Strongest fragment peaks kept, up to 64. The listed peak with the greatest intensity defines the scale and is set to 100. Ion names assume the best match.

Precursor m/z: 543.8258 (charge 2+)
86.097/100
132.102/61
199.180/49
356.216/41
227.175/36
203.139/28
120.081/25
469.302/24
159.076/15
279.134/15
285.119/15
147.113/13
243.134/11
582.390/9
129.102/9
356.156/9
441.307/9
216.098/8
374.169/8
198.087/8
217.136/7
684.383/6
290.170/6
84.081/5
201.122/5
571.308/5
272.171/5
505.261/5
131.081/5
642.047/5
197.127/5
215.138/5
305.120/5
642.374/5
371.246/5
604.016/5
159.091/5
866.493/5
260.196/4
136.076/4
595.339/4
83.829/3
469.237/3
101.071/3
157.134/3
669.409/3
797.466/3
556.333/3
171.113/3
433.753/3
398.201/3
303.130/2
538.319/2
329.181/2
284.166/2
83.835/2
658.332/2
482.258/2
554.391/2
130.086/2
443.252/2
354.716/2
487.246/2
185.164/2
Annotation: 132.102 is y1 +L | 203.139 is y2 +A | 290.170 is y3 +S | 505.261 is y6 +SGA | 227.175 is b2 +LI | 356.216 is b3 +E | 469.302 is b4 +I | 582.390 is b5 +I | 669.409 is b6 +S | 797.466 is b8 +GA | 487.246 is y6-H2O | 866.493 is b9-H2O | 199.180 is a2 | 441.307 is a4 | 554.391 is a5 | 131.081 is int. AS-CO | 159.076 is int. AS | 198.087 is int. SGA-H2O | 201.122 is int. IS | 215.138 is int. IE-CO | 216.098 is int. SGA | 243.134 is int. IE | 303.130 is int. SGAS | 329.181 is int. ISGA | 443.252 is int. EIIS | 86.097 is Imm-L/I
Putative IDs: {"LIEIISGASAL": 0.99}
Molecular formula: C49H87N11O16
Mass error: +3.5 ppm
Bonds covered: 8 of 10
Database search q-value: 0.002
Protein's organism: Psylliodes chrysocephalus
Neutral mass: 1085.637 Da
Termini: one end was not made by the enzyme
Order taken from the database: G7-A8

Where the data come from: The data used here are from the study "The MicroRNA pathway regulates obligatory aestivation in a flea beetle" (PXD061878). Organism: Psylliodes chrysocephalus. Experimental condition: material: whole body, adult females (pool of 4). The sample was digested using trypsin. Instrument = Q Exactive; fragmentation = HCD.